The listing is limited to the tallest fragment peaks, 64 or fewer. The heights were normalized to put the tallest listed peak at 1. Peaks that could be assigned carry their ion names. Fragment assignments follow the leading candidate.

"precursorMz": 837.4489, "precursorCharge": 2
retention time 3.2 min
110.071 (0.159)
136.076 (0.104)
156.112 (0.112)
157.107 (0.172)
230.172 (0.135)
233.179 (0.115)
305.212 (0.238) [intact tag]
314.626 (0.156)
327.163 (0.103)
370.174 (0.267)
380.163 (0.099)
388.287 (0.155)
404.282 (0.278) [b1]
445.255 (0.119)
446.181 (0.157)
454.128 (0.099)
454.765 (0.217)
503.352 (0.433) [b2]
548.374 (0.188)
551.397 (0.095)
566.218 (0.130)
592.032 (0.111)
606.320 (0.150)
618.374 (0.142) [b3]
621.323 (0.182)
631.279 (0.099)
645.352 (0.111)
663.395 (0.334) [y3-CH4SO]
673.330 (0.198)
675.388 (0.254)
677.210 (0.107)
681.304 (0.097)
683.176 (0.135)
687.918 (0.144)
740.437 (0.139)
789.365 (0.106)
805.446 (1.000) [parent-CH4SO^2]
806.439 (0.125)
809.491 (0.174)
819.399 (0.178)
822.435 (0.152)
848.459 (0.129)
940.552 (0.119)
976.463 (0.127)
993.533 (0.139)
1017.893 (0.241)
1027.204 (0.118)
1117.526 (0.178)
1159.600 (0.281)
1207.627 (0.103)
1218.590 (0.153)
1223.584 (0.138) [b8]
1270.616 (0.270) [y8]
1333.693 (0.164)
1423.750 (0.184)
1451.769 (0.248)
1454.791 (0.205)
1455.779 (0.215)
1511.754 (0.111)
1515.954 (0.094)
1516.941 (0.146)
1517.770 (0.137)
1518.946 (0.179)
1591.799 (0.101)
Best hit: [+304.2071]-VVDEEAM[+15.9949]EK[+304.2071], 90%
Formula: C59[13C]14H122N12[15N]4O25S
Calculated monoisotopic mass: 1672.8839 Da
Explained intensity: 25%
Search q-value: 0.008
Order not shown by the fragments: E4-E8

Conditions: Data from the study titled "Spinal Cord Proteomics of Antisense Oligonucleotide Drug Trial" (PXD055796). Taxonomy: Homo sapiens. Sample details: run type: fraction series; material: spinal cord tissue; extract: high-pH reversed-phase peptide fraction; fraction: 43. The peptides come from proteins digested with trypsin. Precursors were fragmented using HCD; instrument: Orbitrap Astral.